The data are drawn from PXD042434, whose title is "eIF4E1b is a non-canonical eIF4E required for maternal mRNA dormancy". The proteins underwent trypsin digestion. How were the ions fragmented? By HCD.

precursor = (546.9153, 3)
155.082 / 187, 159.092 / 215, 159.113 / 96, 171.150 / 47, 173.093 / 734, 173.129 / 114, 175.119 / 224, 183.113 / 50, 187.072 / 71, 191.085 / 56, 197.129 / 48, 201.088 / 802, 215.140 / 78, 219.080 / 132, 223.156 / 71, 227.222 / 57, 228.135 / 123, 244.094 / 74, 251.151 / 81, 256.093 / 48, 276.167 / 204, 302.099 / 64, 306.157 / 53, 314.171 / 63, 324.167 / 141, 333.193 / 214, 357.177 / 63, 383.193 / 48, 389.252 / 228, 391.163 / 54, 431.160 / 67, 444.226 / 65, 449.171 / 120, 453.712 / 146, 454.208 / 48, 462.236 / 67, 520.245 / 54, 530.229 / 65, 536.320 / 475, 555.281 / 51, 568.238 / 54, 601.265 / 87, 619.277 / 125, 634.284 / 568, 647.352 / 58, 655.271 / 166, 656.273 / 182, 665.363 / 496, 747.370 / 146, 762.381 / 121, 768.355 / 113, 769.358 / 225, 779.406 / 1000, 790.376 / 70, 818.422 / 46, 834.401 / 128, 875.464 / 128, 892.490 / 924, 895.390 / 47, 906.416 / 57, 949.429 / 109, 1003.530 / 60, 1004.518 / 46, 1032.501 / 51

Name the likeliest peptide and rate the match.
M(+15.99)ATEVAADSLGDEWK, probability 99%

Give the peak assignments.
333.193 (y2), 462.236 (y3), 634.284 (y5), 747.370 (y6), 834.401 (y7), 949.429 (y8), 219.080 (b2), 449.171 (b4), 619.277 (b6), 444.226 (y3-H2O), 155.082 (b2-CH4SO), 431.160 (b4-H2O), 530.229 (b5-H2O), 555.281 (b6-CH4SO), 601.265 (b6-H2O), 191.085 (a2), 302.099 (GDE internal), 357.177 (VAAD internal), 159.092 (immonium W)
Probably co-isolated: AELNEFLTR, charge 2, m/z 546.79; its peaks: 175.119 (y1), 201.088 (b2), 276.167 (y2), 314.171 (b3), 389.252 (y3), 536.320 (y4), 665.363 (y5), 779.406 (y6), 892.490 (y7)